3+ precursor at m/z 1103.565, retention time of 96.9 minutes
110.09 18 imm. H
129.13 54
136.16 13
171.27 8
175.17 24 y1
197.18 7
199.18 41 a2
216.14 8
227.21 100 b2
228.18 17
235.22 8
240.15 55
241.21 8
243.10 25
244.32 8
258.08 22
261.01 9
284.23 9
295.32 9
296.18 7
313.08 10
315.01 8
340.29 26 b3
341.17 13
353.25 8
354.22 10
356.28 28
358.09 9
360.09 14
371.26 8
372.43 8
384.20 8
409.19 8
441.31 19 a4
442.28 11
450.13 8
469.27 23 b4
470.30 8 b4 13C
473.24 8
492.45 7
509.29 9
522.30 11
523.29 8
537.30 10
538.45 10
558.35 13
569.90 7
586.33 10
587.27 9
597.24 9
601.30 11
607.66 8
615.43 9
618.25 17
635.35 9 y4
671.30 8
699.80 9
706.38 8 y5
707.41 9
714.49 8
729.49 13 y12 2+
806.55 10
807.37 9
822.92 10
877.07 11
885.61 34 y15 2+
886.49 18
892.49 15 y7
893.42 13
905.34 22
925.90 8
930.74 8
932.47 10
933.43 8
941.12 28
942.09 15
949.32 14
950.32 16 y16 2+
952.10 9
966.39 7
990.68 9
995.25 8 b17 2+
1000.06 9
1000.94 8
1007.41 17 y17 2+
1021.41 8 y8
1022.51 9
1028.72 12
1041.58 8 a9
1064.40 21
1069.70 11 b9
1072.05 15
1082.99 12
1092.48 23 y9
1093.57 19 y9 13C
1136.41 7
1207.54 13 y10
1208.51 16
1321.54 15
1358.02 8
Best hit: LLLEKPDM(ox)LLLDEPTNHLDAESVAW(diox)LER, fairly confident
PTMs: oxidation on M8 and dioxidation on W25 | Molecular formula: C146H234N36O49S | Order taken from the database: K5-L9, P14-N16, S22-V23, W25-E27

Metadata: Derived from Salmonella phage SPN3US. Digestion was done with trypsin. MS used: Orbitrap Fusion Lumos. The fragment scans are low resolution (about ±0.5 m/z).